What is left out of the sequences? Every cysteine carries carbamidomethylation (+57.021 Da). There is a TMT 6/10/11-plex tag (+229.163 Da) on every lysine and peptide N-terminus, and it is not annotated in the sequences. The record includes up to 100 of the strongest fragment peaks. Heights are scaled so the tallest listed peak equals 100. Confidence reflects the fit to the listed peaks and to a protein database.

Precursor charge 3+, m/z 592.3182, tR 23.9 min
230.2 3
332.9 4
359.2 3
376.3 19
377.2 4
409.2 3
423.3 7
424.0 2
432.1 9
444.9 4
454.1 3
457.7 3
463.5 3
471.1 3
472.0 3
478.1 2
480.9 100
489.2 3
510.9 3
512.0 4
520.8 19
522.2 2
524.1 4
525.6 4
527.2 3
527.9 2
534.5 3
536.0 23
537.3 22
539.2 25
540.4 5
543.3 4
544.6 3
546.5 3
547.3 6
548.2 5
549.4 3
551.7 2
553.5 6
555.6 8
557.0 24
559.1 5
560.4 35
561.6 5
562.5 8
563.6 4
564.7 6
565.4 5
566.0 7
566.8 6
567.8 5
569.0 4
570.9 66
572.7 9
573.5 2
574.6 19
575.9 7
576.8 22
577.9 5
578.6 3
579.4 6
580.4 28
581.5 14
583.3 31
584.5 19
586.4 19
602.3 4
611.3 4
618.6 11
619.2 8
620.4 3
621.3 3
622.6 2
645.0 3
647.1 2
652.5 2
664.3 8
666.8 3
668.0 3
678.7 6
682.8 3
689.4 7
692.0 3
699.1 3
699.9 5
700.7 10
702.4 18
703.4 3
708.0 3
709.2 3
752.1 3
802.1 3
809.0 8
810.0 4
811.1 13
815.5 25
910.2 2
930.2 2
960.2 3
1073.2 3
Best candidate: RSENEDIYYK
Certainty: 0.99
Modified residues: only the fixed ones
Molecular formula: C73[13C]8H125N17[15N]2O25
Calculated monoisotopic mass: 1773.9303 Da
Error: +1.4 ppm
Bonds covered: 5 of 9
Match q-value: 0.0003
Measured neutral mass: 1773.933 Da
Marked peaks: 480.9 = b6^2+; 539.2 = y2; 815.5 = y4; 537.3 = b7^2+; 376.3 = y1; 586.4 = precursor-18^3+; 702.4 = y3; 700.7 = b9^2+; 540.4 = y2 isotope; 377.2 = y1 isotope; 602.3 = b3; 703.4 = y3 isotope

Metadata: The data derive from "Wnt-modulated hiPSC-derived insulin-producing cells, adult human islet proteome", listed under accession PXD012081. The sample was obtained from Homo sapiens. Proteolytic enzyme: trypsin. Peptides were fragmented with CID and the spectra were recorded on Orbitrap Fusion. Fragments were measured at unit resolution, so match them within 0.5 m/z.